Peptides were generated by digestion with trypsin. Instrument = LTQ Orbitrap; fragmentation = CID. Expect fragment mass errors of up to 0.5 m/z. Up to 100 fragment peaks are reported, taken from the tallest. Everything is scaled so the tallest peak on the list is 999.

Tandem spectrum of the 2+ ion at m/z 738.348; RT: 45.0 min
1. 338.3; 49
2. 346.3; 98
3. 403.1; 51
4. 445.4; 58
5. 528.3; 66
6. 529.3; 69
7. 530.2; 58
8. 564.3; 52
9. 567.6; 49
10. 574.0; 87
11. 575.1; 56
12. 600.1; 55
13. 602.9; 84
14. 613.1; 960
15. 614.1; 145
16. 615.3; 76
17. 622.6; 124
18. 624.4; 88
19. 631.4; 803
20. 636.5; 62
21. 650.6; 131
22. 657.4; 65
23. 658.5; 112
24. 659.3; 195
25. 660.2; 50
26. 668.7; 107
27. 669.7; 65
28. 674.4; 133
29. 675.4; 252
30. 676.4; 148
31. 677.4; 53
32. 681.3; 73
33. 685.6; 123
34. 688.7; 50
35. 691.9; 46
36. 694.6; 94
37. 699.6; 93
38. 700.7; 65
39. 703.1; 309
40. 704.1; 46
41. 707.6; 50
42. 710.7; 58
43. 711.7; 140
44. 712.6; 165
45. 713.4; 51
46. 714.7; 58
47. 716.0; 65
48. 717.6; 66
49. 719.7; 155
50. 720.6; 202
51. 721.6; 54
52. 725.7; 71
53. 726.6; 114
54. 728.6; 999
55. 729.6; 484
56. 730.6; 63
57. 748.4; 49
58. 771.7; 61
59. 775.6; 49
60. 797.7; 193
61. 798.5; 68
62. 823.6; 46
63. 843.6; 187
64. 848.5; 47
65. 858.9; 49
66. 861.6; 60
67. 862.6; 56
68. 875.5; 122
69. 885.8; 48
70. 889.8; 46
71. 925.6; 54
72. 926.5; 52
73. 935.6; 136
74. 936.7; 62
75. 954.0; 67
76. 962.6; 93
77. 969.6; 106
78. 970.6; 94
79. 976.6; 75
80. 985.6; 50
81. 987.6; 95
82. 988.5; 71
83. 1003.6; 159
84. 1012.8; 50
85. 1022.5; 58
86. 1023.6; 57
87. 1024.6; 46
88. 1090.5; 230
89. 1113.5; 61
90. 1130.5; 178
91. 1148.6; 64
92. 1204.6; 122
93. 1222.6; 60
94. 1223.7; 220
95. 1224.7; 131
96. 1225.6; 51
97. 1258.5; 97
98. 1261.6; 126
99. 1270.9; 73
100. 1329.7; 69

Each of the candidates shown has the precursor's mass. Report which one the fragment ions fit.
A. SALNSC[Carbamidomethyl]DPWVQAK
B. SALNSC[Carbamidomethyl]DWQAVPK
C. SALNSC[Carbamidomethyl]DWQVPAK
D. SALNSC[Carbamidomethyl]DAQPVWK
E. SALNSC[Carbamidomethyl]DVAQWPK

A - SALNSC[Carbamidomethyl]DPWVQAK. Ion matches (b and y): 15 for A, 10 for B, 11 for C, 12 for D and 10 for E.

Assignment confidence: secure
Peak assignments: y3 346.3 | y5 631.4 | y7 843.6 | y8 1003.6 | y9 1090.5 | y10 1204.6 | y10 2+ 602.9 | y11 2+ 659.3 | b7 748.4 | b10 1130.5 | b11 1258.5 | b12 1329.7 | y8-H2O 985.6 | b10-NH3 1113.5